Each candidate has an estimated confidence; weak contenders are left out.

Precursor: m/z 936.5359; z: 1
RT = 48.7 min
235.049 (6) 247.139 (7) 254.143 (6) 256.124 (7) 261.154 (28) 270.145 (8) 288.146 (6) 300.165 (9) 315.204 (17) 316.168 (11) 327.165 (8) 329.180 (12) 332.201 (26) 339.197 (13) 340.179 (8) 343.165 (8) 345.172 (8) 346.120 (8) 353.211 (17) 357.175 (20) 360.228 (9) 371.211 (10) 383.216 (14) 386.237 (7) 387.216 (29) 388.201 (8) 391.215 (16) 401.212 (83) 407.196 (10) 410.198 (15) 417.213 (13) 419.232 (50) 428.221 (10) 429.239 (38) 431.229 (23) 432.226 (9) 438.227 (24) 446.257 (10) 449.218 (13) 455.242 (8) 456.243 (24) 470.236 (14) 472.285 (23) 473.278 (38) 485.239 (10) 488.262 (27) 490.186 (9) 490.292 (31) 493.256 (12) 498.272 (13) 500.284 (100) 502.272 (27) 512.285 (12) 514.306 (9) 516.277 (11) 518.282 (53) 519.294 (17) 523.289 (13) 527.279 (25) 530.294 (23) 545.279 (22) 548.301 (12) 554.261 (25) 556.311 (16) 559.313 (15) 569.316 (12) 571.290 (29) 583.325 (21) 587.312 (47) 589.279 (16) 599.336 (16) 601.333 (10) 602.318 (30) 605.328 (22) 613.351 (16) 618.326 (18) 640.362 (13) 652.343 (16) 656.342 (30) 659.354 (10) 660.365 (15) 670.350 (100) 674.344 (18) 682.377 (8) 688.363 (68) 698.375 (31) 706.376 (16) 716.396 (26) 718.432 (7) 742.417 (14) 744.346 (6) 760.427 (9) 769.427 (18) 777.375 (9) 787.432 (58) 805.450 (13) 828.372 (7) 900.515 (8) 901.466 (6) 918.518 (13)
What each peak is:
| m/z | ion |
|---|---|
| 261.154 | b2 |
| 332.201 | b3 |
| 419.232 | b4 |
| 518.282 | b5 |
| 605.328 | b6 |
| 706.376 | b7 |
| 805.450 | b8 |
| 401.212 | b4-H2O |
| 500.284 | b5-H2O |
| 587.312 | b6-H2O |
| 688.363 | b7-H2O |
| 787.432 | b8-H2O |
| 918.518 | precursor-H2O |
| 345.172 | int ASVS |
| 519.294 | b5 13C |
Proposed peptide: FLASVSTVL, probability 0.90; FLSVTGTVI, probability 0.05
Elemental formula: C44H73N9O13 | Calculated mass: 935.5328 Da | Explained intensity: 30% | Bonds covered: 7 of 8 | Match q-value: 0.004 | Source protein: Hemoglobin subunit alpha (HBA1, P69905) | Protein positions: 129-137 | Protein's organism: Homo sapiens | Observed mass: 935.529 Da | Order not fixed by the main ion series: F1-L2

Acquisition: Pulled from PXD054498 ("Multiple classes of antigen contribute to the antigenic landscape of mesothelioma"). Source species: Homo sapiens. Recorded for this sample: material: pleural effusion cells; clinical group: epithelioid malignant pleural mesothelioma; extract: HLA class I peptides (W6/32 immunoprecipitation). Enzyme: none (no digestion step). The mass spectrometer was Bruker Daltonics timsTOF series.